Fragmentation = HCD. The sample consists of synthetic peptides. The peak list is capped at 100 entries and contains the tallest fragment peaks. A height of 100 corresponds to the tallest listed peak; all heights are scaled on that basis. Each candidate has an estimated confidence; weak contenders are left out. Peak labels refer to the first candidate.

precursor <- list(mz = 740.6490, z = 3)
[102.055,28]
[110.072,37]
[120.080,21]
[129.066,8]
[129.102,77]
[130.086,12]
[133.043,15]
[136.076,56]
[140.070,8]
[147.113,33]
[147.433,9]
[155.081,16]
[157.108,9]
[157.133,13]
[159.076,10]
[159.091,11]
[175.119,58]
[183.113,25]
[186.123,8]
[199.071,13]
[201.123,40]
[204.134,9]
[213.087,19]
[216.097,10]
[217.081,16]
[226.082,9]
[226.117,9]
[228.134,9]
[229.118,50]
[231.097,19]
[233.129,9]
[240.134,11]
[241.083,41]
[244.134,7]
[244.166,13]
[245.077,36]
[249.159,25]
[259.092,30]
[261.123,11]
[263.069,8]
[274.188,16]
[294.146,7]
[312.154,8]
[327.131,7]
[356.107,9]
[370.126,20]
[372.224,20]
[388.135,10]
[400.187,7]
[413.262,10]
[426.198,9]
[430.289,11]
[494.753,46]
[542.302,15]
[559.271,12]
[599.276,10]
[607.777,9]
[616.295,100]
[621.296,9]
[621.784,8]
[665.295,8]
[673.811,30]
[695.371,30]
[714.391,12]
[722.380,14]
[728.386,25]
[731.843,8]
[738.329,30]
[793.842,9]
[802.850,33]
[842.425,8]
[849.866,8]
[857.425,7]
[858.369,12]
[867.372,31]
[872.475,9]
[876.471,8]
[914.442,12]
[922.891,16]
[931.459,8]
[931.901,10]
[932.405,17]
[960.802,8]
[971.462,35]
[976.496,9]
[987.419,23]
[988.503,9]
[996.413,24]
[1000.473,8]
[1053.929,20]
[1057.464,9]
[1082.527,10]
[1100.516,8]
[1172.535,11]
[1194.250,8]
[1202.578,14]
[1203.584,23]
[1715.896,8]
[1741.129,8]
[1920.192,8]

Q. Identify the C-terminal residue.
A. Arginine, R.

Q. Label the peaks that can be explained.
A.
ion	m/z
y1 +R	175.119
y2 +V	274.188
y3 +R	430.289
y8	988.503
y8²⁺	494.753
y9²⁺ +E	559.271
y10²⁺ +N	616.295
y11²⁺ +D	673.811
y12²⁺ +E	738.329
y13²⁺ +E	802.850
y14²⁺ +E	867.372
y15²⁺ +E	931.901
y16²⁺ +E	996.413
y17²⁺ +D	1053.929
b2 +LD	229.118
y1-H2O	157.108
y3-NH3	413.262
y4-NH3	542.302
y5-NH3	728.386
y6-NH3	857.425
y7-NH3	914.442
y8-NH3	971.462
y9-NH3	1100.516
y10-NH3²⁺	607.777
y11-NH3²⁺	665.295
y13-H2O²⁺	793.842
y14-H2O²⁺	858.369
y15-H2O²⁺	922.891
y16-H2O²⁺	987.419
a2	201.123
int. DE-CO	217.081
int. EE-CO	231.097
int. EE-H2O	241.083
int. DE	245.077
int. EE	259.092
int. EEE-H2O	370.126
int. EEE	388.135
immonium E	102.055
immonium W	159.091
y15²⁺ 13C	932.405

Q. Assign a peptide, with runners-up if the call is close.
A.
  LDEEEEEDNEGGEWERVR, firm

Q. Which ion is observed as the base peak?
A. m/z 616.295 is labelled y10²⁺, which refers to the last 10 residues (NEGGEWERVR), charge 2+.

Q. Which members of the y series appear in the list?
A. y1, y2, y3, y8, y9, y10, y11, y12, y13, y14, y15, y16 and y17.

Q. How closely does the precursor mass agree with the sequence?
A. Using the theoretical m/z of 740.6490, one obtains an error of 0.0 ppm.